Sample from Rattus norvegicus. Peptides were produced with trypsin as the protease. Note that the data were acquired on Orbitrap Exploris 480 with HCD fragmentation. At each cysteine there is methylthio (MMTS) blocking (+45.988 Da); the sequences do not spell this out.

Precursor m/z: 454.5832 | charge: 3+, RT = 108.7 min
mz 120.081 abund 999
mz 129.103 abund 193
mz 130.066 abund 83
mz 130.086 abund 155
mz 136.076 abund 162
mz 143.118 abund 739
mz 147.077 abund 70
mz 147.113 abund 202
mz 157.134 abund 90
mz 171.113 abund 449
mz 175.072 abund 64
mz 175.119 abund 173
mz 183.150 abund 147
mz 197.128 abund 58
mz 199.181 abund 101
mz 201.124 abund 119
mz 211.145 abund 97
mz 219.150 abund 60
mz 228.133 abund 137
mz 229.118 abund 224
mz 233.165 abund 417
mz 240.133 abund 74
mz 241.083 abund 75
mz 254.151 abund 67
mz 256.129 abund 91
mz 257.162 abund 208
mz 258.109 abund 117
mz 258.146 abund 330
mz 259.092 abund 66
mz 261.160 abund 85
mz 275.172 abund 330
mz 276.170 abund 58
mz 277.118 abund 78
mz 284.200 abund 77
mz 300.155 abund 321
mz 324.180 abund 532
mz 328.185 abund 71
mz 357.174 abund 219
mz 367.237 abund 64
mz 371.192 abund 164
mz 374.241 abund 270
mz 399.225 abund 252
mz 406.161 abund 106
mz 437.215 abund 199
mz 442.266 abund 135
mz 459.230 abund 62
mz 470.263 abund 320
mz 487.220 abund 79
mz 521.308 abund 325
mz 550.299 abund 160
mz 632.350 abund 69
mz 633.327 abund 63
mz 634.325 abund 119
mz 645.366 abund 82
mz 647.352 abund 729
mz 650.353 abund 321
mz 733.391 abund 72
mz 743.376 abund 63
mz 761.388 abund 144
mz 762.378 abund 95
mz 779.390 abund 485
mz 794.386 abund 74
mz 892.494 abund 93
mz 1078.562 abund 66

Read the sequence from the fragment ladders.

The precursor at m/z 454.5832 with charge 3+ has a neutral mass of 1360.728 Da.

y series, C-terminal end first, starting from the mass of water plus a proton (19.018):
y1 147.113: +128.095 = K
y2 275.172: +128.059 = Q
y3 374.241: +99.069 = V
y4 521.308: +147.067 = F
y5 650.353: +129.045 = E
y6 779.390: +129.037 = E
y7 892.494: +113.104 = L/I
y? 1078.562: +186.068 = tentatively W, or A + D, or E + G, order unknown
Beyond the last y ion, up to the whole peptide (MH+): 283.17 = a gap, not read here

The b series goes from the N-terminus, and its starting value is a proton (1.007):
b2 171.113: +170.106 = tentatively A + V, or G + L/I, order unknown
b3 284.200: +113.087 = L/I
b4 399.225: +115.025 = D
b5 470.263: +71.038 = A

The steps fix [170.106 Da]LDALEEFVQK, where a mass stands for residues that they leave open. Each L may be isoleucine.

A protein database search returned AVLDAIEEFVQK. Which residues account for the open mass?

AV accounts for the 170.106 gap (calc. 170.106).
Calculated mass 1360.724 Da; observed 1360.728 Da.

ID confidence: near certain, 99%
Annotation: 120.081 (imm. F), 129.103 (y1-H2O), 130.086 (y1-NH3), 143.118 (a2), 147.113 (y1), 171.113 (b2), 201.124 (internal LD-CO), 228.133 (internal VQ), 229.118 (internal LD), 241.083 (internal EE-H2O), 257.162 (y2-H2O), 258.146 (y2-NH3), 259.092 (internal EE), 261.160 (y4^2+), 275.172 (y2), 277.118 (internal EF), 284.200 (b3), 300.155 (internal LDA), 328.185 (internal VLD), 374.241 (y3), 399.225 (b4), 406.161 (internal EEF), 442.266 (a5), 470.263 (b5), 521.308 (y4), 632.350 (y5-H2O), 633.327 (y5-NH3), 650.353 (y5), 761.388 (y6-H2O), 762.378 (y6-NH3), 779.390 (y6), 892.494 (y7), 1078.562 (y9)